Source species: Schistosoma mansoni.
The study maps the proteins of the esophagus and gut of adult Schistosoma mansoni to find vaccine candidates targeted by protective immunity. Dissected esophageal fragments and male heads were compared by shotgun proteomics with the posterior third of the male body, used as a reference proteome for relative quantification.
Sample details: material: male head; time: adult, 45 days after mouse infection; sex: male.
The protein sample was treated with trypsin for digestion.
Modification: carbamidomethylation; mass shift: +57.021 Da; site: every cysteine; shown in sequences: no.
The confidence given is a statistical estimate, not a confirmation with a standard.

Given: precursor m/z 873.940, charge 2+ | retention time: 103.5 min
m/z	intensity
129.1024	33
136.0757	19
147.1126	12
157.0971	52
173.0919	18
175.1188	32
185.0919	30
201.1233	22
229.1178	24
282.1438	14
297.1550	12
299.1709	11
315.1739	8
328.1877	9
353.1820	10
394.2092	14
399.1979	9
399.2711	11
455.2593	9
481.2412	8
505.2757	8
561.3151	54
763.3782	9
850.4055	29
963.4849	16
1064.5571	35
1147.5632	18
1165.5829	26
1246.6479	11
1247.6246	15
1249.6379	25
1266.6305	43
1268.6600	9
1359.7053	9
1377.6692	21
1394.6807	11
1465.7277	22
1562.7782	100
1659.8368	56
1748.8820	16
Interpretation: SPPAQTTTLSSDWLSR 99%
Modified residues: none | Calculated mass: 1745.8584 Da | Neutral mass: 1745.865 Da | Order not shown by the fragments: S11-D12, W13-S15
Fragment annotation:
| m/z | ion |
|---|---|
| 1562.7782 | y14+ |
| 1659.8368 | y15+ |
| 561.3151 | y4+ |
| 157.0971 | a2+ |
| 1266.6305 | y11+ |
| 175.1188 | y1+ |
| 185.0919 | b2+ |
| 850.4055 | y7+ |
| 1165.5829 | y10+ |
| 201.1233 | int(LS) |
| 1465.7277 | y13+ |
| 1377.6692 | y12-NH3+ |
| 1147.5632 | y10-H2O+ |
| 963.4849 | y8+ |
| 282.1438 | b3+ |
| 394.2092 | int(PPAQ) |
| 297.1550 | int(PAQ) |
| 1394.6807 | y12+ |
| 353.1820 | b4+ |
| 763.3782 | y6+ |
| 481.2412 | b5+ |